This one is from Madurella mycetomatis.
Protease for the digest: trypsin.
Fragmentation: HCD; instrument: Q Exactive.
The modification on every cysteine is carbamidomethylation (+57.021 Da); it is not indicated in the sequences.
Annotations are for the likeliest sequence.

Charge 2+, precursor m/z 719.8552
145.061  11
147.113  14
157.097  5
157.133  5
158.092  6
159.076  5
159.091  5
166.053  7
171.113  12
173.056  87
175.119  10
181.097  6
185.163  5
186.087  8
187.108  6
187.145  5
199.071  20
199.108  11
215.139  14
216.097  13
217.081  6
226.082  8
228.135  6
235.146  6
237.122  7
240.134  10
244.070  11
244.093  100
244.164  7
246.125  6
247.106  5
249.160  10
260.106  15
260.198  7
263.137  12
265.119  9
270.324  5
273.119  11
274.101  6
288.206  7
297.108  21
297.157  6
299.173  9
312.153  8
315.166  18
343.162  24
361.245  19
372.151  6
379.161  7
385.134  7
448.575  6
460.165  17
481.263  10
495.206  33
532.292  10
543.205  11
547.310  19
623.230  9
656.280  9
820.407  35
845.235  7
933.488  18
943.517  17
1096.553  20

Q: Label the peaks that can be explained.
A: 147.11 -> y_1, 260.20 -> y_2, 361.25 -> y_3, 547.31 -> y_5, 820.41 -> y_8, 933.49 -> y_9, 1096.55 -> y_10, 173.06 -> b_2, 244.09 -> b_3, 343.16 -> b_4, 226.08 -> b_3-H2O, 145.06 -> a_2, 216.10 -> a_3, 315.17 -> a_4, 159.08 -> int TG, 171.11 -> int AV, 187.15 -> int IT-CO, 199.07 -> int DT-H2O, 215.14 -> int IT, 217.08 -> int DT, 228.14 -> int GAV, 235.15 -> int VY-CO, 263.14 -> int VY, 274.10 -> int TGD

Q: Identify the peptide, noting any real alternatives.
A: DGAVYITGDADTIK - 99%

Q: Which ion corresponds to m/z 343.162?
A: m/z 343.162 is due to b_4, that is, the first 4 residues (DGAV), charge 1+.

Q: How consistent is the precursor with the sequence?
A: Taking 719.8566 as the calculated m/z, the error equals -2.0 ppm.

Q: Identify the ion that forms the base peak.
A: The m/z 244.093 peak is b_3, meaning the first 3 residues (DGA), charge 1+.

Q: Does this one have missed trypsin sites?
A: Zero.